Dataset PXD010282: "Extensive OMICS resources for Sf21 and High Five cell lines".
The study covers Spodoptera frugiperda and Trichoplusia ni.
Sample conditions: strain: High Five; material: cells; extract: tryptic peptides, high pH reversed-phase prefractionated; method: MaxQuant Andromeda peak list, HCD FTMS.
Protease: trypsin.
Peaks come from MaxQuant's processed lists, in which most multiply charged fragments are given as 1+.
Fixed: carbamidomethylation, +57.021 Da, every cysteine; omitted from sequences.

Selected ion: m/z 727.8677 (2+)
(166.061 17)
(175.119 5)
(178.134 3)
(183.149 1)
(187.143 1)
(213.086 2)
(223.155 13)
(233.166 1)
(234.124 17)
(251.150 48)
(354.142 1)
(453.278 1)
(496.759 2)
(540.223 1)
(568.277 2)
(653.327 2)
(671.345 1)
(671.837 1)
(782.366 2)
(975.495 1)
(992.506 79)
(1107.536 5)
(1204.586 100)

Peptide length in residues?
12 residues.

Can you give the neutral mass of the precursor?
M = (m/z − 1.00728) × 2 = 1453.721 Da.

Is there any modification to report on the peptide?
No, there is none to report.

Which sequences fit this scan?
LHPDPLELYSDR
Probability: 99%

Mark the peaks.
175.12 -> y1; 653.33 -> y5; 782.37 -> y6; 992.51 -> y8; 496.76 -> y8++; 1107.54 -> y9; 1204.59 -> y10; 251.15 -> b2; 223.16 -> a2; 213.09 -> internal PD

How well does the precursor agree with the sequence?
Expected m/z 727.8673; deviation +0.5 ppm.

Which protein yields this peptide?
Piwi-like protein Siwi (LOC118265711, A0A2H1VJ96, Spodoptera frugiperda), residues 205 to 216; it is shared, with other genes numbering 1.

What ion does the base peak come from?
What appears at m/z 1204.586 is y10, namely the last 10 residues (PDPLELYSDR), charge 1+.

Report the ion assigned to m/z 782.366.
The ion y6 accounts for m/z 782.366: the last 6 residues (ELYSDR), charge 1+.